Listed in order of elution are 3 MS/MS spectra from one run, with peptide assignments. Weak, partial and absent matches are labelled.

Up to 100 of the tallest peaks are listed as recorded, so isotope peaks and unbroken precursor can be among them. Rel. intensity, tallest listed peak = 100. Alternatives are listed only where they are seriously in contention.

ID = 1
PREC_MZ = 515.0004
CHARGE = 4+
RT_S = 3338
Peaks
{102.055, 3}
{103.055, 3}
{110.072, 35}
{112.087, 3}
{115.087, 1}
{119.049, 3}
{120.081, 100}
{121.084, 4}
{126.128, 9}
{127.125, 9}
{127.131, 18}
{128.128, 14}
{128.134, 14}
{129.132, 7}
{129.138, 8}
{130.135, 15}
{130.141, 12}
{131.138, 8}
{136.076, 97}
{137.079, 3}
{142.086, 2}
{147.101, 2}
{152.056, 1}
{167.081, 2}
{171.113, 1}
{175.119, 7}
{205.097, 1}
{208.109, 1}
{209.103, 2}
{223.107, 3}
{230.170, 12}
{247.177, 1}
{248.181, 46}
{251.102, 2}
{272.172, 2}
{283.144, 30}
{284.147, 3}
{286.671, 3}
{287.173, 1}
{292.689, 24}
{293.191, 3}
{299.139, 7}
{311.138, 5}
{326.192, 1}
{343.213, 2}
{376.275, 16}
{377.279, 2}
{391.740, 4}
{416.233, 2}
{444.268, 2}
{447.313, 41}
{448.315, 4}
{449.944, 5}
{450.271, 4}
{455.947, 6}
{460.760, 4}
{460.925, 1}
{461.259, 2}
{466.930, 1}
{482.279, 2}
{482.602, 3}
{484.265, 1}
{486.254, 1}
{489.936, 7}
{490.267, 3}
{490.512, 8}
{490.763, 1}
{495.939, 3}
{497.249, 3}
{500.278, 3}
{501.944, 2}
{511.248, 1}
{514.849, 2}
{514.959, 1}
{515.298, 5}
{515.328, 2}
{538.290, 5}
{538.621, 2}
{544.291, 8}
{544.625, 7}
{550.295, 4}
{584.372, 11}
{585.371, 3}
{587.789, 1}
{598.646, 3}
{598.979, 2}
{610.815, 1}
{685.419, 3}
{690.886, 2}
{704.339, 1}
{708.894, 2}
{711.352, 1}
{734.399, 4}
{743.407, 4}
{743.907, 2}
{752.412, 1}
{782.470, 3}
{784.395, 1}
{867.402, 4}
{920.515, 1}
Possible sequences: {"[+229.1629]-FY[+79.9663]YSSGSSSPTHAK[+229.1629]": "30%", "[+229.1629]-FYYSSGSSS[+79.9663]PTHAK[+229.1629]": "20%", "[+229.1629]-FYY[+79.9663]SSGSSSPTHAK[+229.1629]": "15%", "[+229.1629]-FYYSSGSS[+79.9663]SPTHAK[+229.1629]": "5%", "anything else": "30%"}
Same sequence; the site is what is uncertain.
Matched peaks for the first candidate:
y1: 376.275
y2: 447.313
y3: 584.372
y3++: 292.689
y4: 685.419
y4++: 343.213
y5: 782.470
y5++: 391.740
int HA: 209.103
int YS-CO: 223.107
int YS: 251.102
immonium H: 110.072
immonium F: 120.081
immonium Y: 136.076
intact tag: 230.170
reporter ion: 126.128
reporter ion: 127.125
reporter ion: 127.131
reporter ion: 128.128
reporter ion: 128.134
reporter ion: 129.132
reporter ion: 129.138
reporter ion: 130.135
reporter ion: 130.141
reporter ion: 131.138
immonium F 13C: 121.084
immonium Y 13C: 137.079
y3++ 13C: 293.191
y1 13C: 377.279
y2 13C: 448.315
y3 13C: 585.371

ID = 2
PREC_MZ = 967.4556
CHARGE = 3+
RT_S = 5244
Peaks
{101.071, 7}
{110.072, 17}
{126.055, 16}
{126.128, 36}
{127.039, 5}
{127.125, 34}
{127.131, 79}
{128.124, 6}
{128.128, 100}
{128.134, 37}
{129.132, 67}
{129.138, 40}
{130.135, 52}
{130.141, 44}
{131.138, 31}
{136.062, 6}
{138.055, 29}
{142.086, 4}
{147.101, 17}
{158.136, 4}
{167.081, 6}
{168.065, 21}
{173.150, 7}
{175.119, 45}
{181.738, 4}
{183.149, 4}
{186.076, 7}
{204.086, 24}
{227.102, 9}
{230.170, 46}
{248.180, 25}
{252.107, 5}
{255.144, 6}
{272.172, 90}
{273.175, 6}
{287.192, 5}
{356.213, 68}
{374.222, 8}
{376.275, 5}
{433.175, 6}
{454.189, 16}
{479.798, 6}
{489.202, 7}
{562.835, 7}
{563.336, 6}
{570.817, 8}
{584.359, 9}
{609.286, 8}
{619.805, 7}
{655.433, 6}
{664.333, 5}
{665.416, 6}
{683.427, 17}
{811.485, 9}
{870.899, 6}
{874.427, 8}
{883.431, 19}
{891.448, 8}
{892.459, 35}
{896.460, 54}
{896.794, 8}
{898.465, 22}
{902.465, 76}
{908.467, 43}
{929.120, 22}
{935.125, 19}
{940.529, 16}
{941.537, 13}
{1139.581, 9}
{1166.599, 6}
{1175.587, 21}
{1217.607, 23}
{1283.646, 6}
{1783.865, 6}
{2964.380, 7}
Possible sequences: {"[+229.1629]-GSPIVQEPEEAS[+79.9663]EPK[+229.1629]EESS[+79.9663]PR": "75%", "[+229.1629]-GSPIVQEPEEAS[+79.9663]EPK[+229.1629]EES[+79.9663]SPR": "10%", "anything else": "15%"}
Same sequence; the site is what is uncertain.
Matched peaks for the first candidate:
y1: 175.119
y2: 272.172
y8++: 619.805
b1: 287.192
b2: 374.222
b4: 584.359
b5: 683.427
b6: 811.485
b7: 940.529
y2-NH3: 255.144
y8-H3PO4++: 570.817
b2-H2O: 356.213
b5-H2O: 665.416
a5: 655.433
immonium Q: 101.071
intact tag: 230.170
reporter ion: 126.128
reporter ion: 127.125
reporter ion: 127.131
reporter ion: 128.124
reporter ion: 128.128
reporter ion: 128.134
reporter ion: 129.132
reporter ion: 129.138
reporter ion: 130.135
reporter ion: 130.141
reporter ion: 131.138
y2 13C: 273.175
b7 13C: 941.537

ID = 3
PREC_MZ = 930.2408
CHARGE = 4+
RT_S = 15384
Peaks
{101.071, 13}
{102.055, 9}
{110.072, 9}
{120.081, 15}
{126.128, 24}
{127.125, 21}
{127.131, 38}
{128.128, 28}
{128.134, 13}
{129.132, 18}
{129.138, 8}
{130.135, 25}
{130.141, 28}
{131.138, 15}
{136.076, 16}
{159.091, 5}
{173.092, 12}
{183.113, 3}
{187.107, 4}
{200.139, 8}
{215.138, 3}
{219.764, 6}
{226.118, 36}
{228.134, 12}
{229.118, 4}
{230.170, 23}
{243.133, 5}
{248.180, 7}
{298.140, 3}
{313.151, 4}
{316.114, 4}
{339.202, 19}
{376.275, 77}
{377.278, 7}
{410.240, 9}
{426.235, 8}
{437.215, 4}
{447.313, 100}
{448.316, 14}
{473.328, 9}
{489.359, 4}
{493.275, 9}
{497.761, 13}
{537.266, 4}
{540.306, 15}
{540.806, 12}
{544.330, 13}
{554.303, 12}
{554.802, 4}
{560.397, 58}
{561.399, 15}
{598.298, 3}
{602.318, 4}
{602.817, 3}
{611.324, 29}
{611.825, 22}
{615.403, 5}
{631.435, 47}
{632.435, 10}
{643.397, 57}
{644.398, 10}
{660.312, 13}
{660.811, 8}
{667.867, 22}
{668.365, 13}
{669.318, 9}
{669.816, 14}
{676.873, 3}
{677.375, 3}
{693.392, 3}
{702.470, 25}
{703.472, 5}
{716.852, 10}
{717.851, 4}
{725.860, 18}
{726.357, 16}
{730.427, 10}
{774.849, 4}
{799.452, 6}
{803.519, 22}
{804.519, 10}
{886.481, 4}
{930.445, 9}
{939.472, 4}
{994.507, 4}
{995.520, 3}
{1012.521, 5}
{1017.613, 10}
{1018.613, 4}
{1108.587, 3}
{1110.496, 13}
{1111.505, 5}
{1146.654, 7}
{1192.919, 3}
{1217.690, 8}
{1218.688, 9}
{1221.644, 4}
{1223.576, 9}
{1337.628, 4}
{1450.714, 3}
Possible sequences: {"[+229.1629]-LSNVSS[+79.9663]SGS[+79.9663]INLLESPQLATLAEDVTAALAK[+229.1629]": "60%", "[+229.1629]-LSNVSSS[+79.9663]GS[+79.9663]INLLESPQLATLAEDVTAALAK[+229.1629]": "30%", "[+229.1629]-LSNVSS[+79.9663]S[+79.9663]GSINLLESPQLATLAEDVTAALAK[+229.1629]": "5%"}
Same sequence; the site is what is uncertain.
Matched peaks for the first candidate:
y1: 376.275
y2: 447.313
y3: 560.397
y4: 631.435
y5: 702.470
y6: 803.519
y8: 1017.613
y9: 1146.654
y10: 1217.690
b3: 544.330
b4: 643.397
b5: 730.427
b6-H3PO4: 799.452
b7-H3PO4: 886.481
b9-H3PO4: 1110.496
b10-H3PO4: 1223.576
b11-H3PO4: 1337.628
b12-H3PO4: 1450.714
a4: 615.403
int AT: 173.092
int VS: 187.107
int IN-CO: 200.139
int TL: 215.138
int PQ: 226.118
int IN: 228.134
int LE: 243.133
int SPQ: 313.151
int AED: 316.114
int PQL: 339.202
int PQLA: 410.240
int SPQL: 426.235
immonium Q: 101.071
immonium E: 102.055
intact tag: 230.170
reporter ion: 126.128
reporter ion: 127.125
reporter ion: 127.131
reporter ion: 128.128
reporter ion: 128.134
reporter ion: 129.132
reporter ion: 129.138
reporter ion: 130.135
reporter ion: 130.141
reporter ion: 131.138
y1 13C: 377.278
y2 13C: 448.316
y3 13C: 561.399
y4 13C: 632.435
b4 13C: 644.398
y5 13C: 703.472
y6 13C: 804.519
y8 13C: 1018.613
b9-H3PO4 13C: 1111.505
y10 13C: 1218.688

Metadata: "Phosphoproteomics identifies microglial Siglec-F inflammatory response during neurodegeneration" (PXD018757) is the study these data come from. In terms of species, the sample is from Mus musculus. Sample conditions: method: TMT labelled, phosphopeptide enrichment, LC-MS/MS. Proteins were cut into peptides with trypsin. Acquired with HCD fragmentation.